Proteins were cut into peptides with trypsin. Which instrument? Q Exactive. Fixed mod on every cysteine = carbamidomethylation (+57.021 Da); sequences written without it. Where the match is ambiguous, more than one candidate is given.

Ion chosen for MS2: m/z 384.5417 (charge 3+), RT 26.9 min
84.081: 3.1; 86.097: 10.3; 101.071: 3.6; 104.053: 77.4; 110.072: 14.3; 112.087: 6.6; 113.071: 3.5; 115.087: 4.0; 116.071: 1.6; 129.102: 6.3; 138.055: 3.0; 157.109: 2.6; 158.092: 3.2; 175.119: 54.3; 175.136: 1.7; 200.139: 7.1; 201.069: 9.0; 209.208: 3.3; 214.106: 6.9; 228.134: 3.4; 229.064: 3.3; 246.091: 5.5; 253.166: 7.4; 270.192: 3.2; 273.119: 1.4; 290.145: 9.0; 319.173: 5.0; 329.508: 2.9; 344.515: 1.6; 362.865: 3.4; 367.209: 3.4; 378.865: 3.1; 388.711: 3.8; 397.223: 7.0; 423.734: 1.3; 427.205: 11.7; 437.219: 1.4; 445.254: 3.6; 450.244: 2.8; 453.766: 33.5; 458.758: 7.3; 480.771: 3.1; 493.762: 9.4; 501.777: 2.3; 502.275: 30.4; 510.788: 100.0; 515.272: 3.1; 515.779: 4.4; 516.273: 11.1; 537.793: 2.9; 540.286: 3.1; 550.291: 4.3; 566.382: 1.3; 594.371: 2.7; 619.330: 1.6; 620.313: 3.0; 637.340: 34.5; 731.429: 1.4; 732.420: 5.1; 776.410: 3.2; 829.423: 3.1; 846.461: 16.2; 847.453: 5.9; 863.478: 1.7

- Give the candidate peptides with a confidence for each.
  #1 MNLRPLHDR (99%)

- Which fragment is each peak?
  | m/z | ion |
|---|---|
| 175.12 | y(1) |
| 290.15 | y(2) |
| 427.21 | y(3) |
| 214.11 | y(3)^2 |
| 540.29 | y(4) |
| 637.34 | y(5) |
| 319.17 | y(5)^2 |
| 397.22 | y(6)^2 |
| 453.77 | y(7)^2 |
| 510.79 | y(8)^2 |
| 246.09 | b(2) |
| 515.27 | b(4) |
| 157.11 | y(1)-H2O |
| 158.09 | y(1)-NH3 |
| 273.12 | y(2)-NH3 |
| 619.33 | y(5)-H2O |
| 620.31 | y(5)-NH3 |
| 776.41 | y(6)-NH3 |
| 388.71 | y(6)-NH3^2 |
| 445.25 | y(7)-NH3^2 |
| 501.78 | y(8)-H2O^2 |
| 502.28 | y(8)-NH3^2 |
| 229.06 | b(2)-NH3 |
| 378.87 | precursor-NH3^3 |
| 200.14 | internal-NL-CO |
| 228.13 | internal-NL |
| 270.19 | internal-LR |
| 86.10 | imm(L/I) |
| 104.05 | imm(M) |
| 110.07 | imm(H) |
| 112.09 | imm(R-NH3) |

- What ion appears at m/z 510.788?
  That's y(8)^2 at m/z 510.788, in other words the last 8 residues (NLRPLHDR), charge 2+.